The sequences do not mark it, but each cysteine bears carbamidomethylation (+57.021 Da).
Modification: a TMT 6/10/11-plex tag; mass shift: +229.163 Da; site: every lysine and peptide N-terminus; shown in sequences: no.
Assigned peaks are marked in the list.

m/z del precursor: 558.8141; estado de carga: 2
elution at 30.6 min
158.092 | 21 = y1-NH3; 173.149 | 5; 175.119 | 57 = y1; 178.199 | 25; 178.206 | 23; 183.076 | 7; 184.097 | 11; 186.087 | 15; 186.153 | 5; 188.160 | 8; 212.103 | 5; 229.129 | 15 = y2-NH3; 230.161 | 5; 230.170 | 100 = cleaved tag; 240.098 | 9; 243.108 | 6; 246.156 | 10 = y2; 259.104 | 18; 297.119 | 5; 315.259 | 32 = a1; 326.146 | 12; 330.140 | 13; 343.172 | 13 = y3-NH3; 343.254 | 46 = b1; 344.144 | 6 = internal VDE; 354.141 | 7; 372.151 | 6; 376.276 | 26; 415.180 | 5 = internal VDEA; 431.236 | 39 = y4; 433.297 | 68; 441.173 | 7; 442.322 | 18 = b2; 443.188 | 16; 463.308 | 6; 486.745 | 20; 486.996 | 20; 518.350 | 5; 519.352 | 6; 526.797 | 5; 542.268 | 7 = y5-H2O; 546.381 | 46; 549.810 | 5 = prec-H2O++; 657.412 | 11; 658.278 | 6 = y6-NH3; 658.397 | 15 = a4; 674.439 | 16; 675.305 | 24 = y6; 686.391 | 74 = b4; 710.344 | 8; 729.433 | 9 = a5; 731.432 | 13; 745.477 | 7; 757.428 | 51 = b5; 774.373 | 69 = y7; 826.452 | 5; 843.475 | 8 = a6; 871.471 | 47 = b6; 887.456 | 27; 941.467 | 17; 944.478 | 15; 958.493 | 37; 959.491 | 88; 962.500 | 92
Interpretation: IVDEANAR (prob. 99%)
Modifications: only the fixed ones; Chemical formula: C44[13C]4H82N13[15N]O16; Theoretical neutral mass: 1115.6138 Da; Error: -0.1 ppm; Share of listed intensity explained: 48%; Bonds covered: 6 of 7; Measured neutral mass: 1115.614 Da

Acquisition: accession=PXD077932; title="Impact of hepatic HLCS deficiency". Biological source: Mus musculus. The protease here was trypsin. Instrument and fragmentation method: Orbitrap Fusion Lumos, HCD.